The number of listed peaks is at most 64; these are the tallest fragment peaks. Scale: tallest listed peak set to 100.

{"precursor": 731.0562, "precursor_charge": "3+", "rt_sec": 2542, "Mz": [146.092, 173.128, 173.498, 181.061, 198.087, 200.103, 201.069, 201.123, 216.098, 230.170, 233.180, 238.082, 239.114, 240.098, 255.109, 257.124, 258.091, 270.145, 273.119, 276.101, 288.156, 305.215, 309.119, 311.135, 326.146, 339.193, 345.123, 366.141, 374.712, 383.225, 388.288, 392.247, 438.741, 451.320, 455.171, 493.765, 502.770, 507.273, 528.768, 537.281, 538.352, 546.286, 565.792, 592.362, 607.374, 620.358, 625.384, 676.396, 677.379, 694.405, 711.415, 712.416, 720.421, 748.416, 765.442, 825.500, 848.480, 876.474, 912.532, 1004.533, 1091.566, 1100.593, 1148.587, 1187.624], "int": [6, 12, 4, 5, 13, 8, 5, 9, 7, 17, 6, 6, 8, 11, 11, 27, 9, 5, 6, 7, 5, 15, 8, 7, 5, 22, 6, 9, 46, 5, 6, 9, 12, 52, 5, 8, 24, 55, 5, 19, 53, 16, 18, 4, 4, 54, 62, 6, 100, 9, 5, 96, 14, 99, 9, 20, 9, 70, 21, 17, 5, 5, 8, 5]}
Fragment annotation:
| m/z | ion |
|---|---|
| 451.32 | y1 |
| 538.35 | y2 |
| 625.38 | y3 |
| 712.42 | y4 |
| 825.50 | y5 |
| 912.53 | y6 |
| 1100.59 | y8 |
| 1187.62 | y9 |
| 392.25 | b1 |
| 507.27 | b2 |
| 620.36 | b3 |
| 677.38 | b4 |
| 748.42 | b5 |
| 876.47 | b6 |
| 1004.53 | b7 |
| 1091.57 | b8 |
| 1148.59 | b9 |
| 607.37 | y3-H2O |
| 694.41 | y4-H2O |
| 592.36 | a3 |
| 720.42 | a5 |
| 848.48 | a6 |
| 173.13 | int SL-CO |
| 198.09 | int QS-H2O |
| 200.10 | int AQ |
| 201.12 | int SL |
| 216.10 | int QS |
| 255.11 | int QSG-H2O |
| 257.12 | int QQ |
| 258.09 | int SGM-H2O |
| 270.15 | int SLS-H2O |
| 273.12 | int QSG |
| 276.10 | int SGM |
| 288.16 | int SLS |
| 305.22 | whole tag |
Top hit: (tmtpro)-SDIGAQQSGMSLSSSK(tmtpro) (confidence 0.99)
Organism: Rattus norvegicus
Precursor neutral mass: 2190.147 Da

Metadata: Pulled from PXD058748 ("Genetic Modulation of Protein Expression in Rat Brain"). Sample species: Rattus norvegicus. Conditions of this sample: material: whole brain. Cleavage enzyme: trypsin. The instrument in this experiment was Orbitrap Fusion; ions were fragmented by HCD.